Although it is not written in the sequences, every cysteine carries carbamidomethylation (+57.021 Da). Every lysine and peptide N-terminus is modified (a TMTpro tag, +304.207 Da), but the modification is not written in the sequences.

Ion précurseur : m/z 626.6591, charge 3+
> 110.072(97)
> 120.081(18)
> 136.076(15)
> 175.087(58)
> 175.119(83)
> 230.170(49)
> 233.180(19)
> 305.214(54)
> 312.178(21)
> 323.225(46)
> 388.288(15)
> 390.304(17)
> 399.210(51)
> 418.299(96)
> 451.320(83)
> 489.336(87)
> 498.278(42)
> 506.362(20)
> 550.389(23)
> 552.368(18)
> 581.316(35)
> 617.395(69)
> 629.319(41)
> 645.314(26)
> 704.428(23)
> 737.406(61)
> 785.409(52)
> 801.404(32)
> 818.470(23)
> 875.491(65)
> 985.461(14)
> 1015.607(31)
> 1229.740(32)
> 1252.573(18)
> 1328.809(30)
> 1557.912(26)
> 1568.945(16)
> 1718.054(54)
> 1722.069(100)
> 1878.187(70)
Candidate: LAQSNGW[+31.9898]GVMVSHR (fairly high, 90%)
Modified residues: dioxidation on W7
Precursor mass error: +0.9 ppm
Share of listed intensity explained: 48%
Bond coverage: 12 of 13
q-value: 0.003
Residues the ladder does not order: G8-V9
Identified fragments: y1 +R 175.119, y2 +H 312.178, y3 +S 399.210, y4 +V 498.278, y5 +M 629.319, y7 +GV 785.409, b1 +L 418.299, b2 +A 489.336, b3 +Q 617.395, b4 +S 704.428, b5 +N 818.470, b6 +G 875.491, y8-H2O 985.461, a1 390.304, Imm-H 110.072, intact tag 305.214

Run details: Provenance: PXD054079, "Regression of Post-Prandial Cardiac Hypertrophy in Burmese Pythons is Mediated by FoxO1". Sample species: Python bivittatus. Experimental condition: material: heart ventricle tissue; mixed: pooled feeding timepoints (TMT multiplex). Proteolysis was carried out with trypsin. Instrument | Q Exactive HF-X. Processing: isotope clusters collapsed and converted to charge 1; other peaks left as measured.